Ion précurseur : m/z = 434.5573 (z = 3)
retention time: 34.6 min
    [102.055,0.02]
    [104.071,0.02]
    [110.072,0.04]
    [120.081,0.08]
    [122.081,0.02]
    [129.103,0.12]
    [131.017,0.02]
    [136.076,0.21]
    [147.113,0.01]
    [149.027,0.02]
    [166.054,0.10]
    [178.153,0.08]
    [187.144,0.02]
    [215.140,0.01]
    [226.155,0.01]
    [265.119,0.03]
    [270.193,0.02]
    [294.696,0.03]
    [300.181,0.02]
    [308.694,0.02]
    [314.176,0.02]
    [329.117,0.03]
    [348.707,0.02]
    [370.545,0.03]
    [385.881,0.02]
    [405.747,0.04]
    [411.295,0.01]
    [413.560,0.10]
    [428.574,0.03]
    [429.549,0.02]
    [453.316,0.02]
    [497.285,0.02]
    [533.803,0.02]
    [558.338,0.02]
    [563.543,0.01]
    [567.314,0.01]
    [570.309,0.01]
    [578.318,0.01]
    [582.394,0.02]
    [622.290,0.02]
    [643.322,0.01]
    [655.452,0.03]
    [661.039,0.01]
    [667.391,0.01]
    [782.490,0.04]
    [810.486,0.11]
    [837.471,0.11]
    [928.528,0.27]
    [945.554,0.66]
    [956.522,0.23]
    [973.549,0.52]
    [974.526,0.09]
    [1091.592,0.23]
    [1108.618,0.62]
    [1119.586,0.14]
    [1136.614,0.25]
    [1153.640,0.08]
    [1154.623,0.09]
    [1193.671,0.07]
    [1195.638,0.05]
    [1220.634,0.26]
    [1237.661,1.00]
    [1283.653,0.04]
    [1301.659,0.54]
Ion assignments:
* 166.054 = y1 +M[Oxidation]
* 329.117 = y2 +Y
* 308.694 = b4²⁺
* 810.486 = b6 +PP
* 405.747 = b6²⁺
* 973.549 = b7 +Y
* 1136.614 = b8 +Y
* 102.055 = y1-CH4SO
* 265.119 = y2-CH4SO
* 622.290 = y5-CH4SO
* 226.155 = b3-H2O²⁺
* 300.181 = b4-NH3²⁺
* 348.707 = b5-NH3²⁺
* 956.522 = b7-NH3
* 1119.586 = b8-NH3
* 782.490 = a6
* 945.554 = a7
* 1108.618 = a8
* 1301.659 = prec
* 120.081 = immonium F
* 136.076 = immonium Y
Interpretation: RRRFPPYYM[Oxidation] (prob. 0.99)
Mods: oxidation on M9 | Calculated monoisotopic mass: 1300.6499 Da | Mass error: +0.1 ppm | Matched intensity: 54% | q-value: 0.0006 | From protein: Y-box-binding protein 1 (YBX1, P67809) | Species: Homo sapiens | Neutral mass: 1300.650 Da | Order not fixed by the main ion series: R1-F4

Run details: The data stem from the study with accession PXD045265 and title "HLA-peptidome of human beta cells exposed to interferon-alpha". The sample material stems from Homo sapiens. Immunopeptidomics of the human ECN90 beta-cell line, resting or exposed to interferon-alpha, to see how the cytokine changes the HLA class I peptide repertoire. Only interferon-alpha-treated runs are present in this subset, with biological replicates split into odd and even HPLC fractions. The sample: strain: ECN90 beta-cell line; material: pancreatic beta cells; treatment: interferon-alpha; fraction: odd HPLC fractions pool. Protease digestion: not performed. Instrument: Q Exactive HF.